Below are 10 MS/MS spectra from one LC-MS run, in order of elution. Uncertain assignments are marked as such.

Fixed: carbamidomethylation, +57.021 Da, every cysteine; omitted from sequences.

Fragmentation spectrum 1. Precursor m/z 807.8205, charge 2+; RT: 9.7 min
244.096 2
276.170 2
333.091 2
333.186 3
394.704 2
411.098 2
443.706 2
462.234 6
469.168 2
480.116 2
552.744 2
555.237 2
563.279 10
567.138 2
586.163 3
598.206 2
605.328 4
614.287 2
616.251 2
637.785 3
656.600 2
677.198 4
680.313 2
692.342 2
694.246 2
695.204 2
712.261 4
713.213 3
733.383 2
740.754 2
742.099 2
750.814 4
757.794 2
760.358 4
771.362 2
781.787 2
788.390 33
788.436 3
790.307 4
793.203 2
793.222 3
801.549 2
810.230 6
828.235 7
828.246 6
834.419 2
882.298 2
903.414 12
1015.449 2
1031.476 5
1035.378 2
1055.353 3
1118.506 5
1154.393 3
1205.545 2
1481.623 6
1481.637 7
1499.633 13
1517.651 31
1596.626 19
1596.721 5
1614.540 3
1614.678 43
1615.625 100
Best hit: T(+79.97)ELCENVDPNSEK [90%]
Mods: phosphorylation on T1 | Molecular formula: C61H100N17O30PS | Calculated mass: 1613.6280 Da | Mass error: -1.0 ppm | Matched intensity: 12% | Cleavages seen: 3 of 12 | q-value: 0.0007
Identified fragments:
788.390 → y7
1031.476 → y9
713.213 → b5
771.362 → y7-NH3
695.204 → b5-H2O
810.230 → b6-NH3

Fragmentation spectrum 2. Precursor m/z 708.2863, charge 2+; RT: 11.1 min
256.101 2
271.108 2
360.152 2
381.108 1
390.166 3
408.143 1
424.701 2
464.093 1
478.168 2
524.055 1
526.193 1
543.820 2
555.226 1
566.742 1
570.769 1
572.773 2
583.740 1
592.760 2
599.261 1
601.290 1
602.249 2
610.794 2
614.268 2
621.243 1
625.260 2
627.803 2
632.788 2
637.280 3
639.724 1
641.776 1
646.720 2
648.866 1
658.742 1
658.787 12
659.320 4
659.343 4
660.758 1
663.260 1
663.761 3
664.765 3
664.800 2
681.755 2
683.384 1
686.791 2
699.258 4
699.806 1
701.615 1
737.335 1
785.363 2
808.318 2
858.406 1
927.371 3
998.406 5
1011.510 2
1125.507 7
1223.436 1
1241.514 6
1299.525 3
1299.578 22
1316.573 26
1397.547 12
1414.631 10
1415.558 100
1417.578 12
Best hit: SSNEATS(+79.97)PYHSR [75%]; alternatively SSNEATSPY(+79.97)HSR [5%]; alternatively SSNEAT(+79.97)SPYHSR [5%]
Identified fragments (first sequence):
659.320 → y5
927.371 → y7
998.406 → y8
1241.514 → y10
621.243 → y10++
664.765 → y11++
808.318 → y6-H2O
555.226 → y9-H2O++
271.108 → b3-H2O
1223.436 → b11-H2O
1415.558 → precursor

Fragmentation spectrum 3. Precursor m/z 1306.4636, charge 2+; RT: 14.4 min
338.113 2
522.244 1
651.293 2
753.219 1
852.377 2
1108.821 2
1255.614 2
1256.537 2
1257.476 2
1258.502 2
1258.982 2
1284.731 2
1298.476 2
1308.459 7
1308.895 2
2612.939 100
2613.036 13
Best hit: GGGAGGNS(+79.97)DSDNLDSTDCNSESSSGGK [40%]; alternatively GGGAGGNSDSDNLDST(+79.97)DCNSESSSGGK [5%]; alternatively GGGAGGNSDS(+79.97)DNLDSTDCNSESSSGGK [5%]
Identified fragments (first sequence):
522.244 → y6
651.293 → y7
852.377 → y9
753.219 → b9
1298.476 → y13-NH3
1257.476 → precursor-H3PO4++

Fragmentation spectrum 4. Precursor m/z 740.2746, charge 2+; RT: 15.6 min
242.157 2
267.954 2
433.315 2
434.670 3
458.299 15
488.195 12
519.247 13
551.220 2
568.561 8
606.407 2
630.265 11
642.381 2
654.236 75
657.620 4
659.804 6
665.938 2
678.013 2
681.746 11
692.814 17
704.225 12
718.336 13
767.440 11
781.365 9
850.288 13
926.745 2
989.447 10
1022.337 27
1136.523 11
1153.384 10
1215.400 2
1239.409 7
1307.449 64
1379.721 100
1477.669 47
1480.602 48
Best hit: TAPGMGDQSGCY(+79.97)R [70%]; alternatively TAPGMGDQS(+79.97)GCYR [15%]
Identified fragments (first sequence):
850.288 → y6
1022.337 → y8
1153.384 → y9
1307.449 → y11
654.236 → y11++
630.265 → b7
704.225 → y5-H2O

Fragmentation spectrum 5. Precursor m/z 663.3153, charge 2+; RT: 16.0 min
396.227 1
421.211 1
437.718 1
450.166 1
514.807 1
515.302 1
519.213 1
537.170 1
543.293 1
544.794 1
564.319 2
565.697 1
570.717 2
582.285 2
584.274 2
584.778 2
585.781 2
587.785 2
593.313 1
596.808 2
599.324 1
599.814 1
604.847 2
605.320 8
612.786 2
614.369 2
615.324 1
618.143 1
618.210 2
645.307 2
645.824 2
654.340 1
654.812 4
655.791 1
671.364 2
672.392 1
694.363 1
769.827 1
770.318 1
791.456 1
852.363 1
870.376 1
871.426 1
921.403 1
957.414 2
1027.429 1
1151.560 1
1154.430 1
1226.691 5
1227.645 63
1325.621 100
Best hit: TGPLSTSS(+79.97)PSRR [75%]; alternatively TGPLSTS(+79.97)SPSRR [10%]
Identified fragments (first sequence):
515.302 → y4
870.376 → y7
957.414 → y8
584.274 → y10++
612.786 → y11++
852.363 → y7-H2O
584.778 → y10++ isotope

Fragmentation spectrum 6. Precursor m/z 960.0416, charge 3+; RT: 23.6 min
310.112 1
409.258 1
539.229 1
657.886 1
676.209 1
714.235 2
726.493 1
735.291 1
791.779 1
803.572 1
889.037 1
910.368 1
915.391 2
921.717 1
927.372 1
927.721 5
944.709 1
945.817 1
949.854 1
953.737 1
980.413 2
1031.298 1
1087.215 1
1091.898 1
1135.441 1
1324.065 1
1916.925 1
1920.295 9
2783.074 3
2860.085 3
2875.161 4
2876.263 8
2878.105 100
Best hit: HQEVQDQDPVFQGSDSSGY(+79.97)QS(+79.97)DHK [10%]; alternatively HQEVQDQDPVFQGSDSS(+79.97)GY(+79.97)QSDHK [10%]; alternatively HQEVQDQDPVFQGSDS(+79.97)SGY(+79.97)QSDHK [10%]; alternatively HQEVQDQDPVFQGS(+79.97)DSSGY(+79.97)QSDHK [5%]
Identified fragments (first sequence):
714.235 → y12++
949.854 → y16++
980.413 → b8
539.229 → b9++
927.372 → precursor-H3PO4+++
2878.105 → precursor

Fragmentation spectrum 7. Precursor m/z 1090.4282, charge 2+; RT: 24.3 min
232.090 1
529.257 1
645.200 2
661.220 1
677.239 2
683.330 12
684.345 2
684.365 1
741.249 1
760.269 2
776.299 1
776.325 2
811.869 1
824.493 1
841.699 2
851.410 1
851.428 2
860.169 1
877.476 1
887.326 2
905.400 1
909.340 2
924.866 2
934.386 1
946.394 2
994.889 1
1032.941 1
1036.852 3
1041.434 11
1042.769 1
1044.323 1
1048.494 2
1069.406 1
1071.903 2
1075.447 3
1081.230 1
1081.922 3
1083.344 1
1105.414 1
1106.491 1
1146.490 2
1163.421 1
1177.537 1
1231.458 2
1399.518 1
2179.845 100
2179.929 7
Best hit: SEDEDSLEEAGS(+79.97)PAPGPCPR [90%]
Mods: phosphorylation on S12 | Molecular formula: C84H131N24O40PS | Calculated mass: 2178.8413 Da | Mass error: +0.3 ppm | Matched intensity: 24% | Cleavages seen: 7 of 19 | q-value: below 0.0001
Identified fragments:
529.257 → y4
683.330 → y6
851.428 → y8
1075.447 → y10
1146.490 → y11
924.866 → y17++
776.299 → b7
1105.414 → b10
1048.494 → y11-H3PO4
1177.537 → y12-H3PO4
645.200 → b6-H2O
887.326 → b8-H2O
1231.458 → b12-H3PO4
1041.434 → precursor-H3PO4++
1081.922 → precursor-NH3++

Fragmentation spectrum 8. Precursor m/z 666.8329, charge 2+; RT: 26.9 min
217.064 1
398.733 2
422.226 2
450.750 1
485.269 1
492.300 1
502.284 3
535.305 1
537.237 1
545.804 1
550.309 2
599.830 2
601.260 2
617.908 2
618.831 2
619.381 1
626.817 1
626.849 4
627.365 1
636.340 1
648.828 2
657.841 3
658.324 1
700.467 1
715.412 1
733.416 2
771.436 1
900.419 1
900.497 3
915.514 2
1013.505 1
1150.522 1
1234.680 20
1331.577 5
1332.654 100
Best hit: YRLS(+79.97)PTLSSTK [90%]
Mods: phosphorylation on S4 | Molecular formula: C55H94N15O21P | Calculated mass: 1331.6486 Da | Mass error: +2.0 ppm | Matched intensity: 13% | Cleavages seen: 5 of 10 | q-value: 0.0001
Identified fragments:
422.226 → y4
535.305 → y5
733.416 → y7
900.419 → y8
1013.505 → y9
715.412 → y7-H2O
915.514 → y9-H3PO4
502.284 → b4-H3PO4
900.497 → b8-H3PO4
450.750 → b8-H3PO4++
657.841 → precursor-H2O++
658.324 → precursor-NH3++

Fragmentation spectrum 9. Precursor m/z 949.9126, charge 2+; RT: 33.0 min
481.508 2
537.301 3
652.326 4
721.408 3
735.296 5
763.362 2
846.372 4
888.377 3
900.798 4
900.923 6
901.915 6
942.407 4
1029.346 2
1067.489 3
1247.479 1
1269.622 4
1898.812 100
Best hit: (-17.03)-QPSKLDEDDSCS(+79.97)LLTK [25%]; alternatively (-17.03)-QPSKLDEDDS(+79.97)CSLLTK [20%]; alternatively (-17.03)-QPSKLDEDDSCSLLT(+79.97)K [10%]
Identified fragments (first sequence):
888.377 → y7
1247.479 → y10
537.301 → b5
652.326 → b6
763.362 → b7-H2O
900.923 → precursor-H3PO4++
1898.812 → precursor

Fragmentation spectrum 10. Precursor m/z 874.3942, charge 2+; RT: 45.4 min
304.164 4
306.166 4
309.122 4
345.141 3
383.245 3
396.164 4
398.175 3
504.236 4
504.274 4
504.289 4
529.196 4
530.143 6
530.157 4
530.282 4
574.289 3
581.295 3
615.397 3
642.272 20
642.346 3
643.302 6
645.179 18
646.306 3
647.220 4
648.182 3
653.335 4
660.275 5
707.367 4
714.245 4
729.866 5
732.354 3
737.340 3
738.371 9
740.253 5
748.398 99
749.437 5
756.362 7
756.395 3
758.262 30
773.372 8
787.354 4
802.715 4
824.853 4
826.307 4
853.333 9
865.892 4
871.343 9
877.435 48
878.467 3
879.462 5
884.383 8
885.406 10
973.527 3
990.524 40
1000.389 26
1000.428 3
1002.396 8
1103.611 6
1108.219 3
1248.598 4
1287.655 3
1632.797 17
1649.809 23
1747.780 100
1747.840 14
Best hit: SSST(+79.97)SDILEPFTVER [55%]; alternatively SSSTS(+79.97)DILEPFTVER [20%]; alternatively SSS(+79.97)TSDILEPFTVER [20%]
Identified fragments (first sequence):
304.164 → y2
504.274 → y4
748.398 → y6
877.435 → y7
990.524 → y8
1103.611 → y9
653.335 → y11++
787.354 → y13++
530.143 → b5
645.179 → b6
758.262 → b7
871.343 → b8
1000.389 → b9
1287.655 → y11-H2O
738.371 → y13-H3PO4++
345.141 → b4-H3PO4
660.275 → b7-H3PO4
740.253 → b7-H2O
773.372 → b8-H3PO4
853.333 → b8-H2O
865.892 → precursor-NH3++
1747.780 → precursor
574.289 → int(PFTVE)

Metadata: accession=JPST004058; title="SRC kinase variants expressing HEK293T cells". The sample material stems from Homo sapiens. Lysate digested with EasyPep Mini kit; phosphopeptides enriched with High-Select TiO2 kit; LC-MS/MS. Sample details: strain: HEK293T; material: cell lysate; extract: TiO2 phosphopeptide enrichment. Digestion enzyme: trypsin.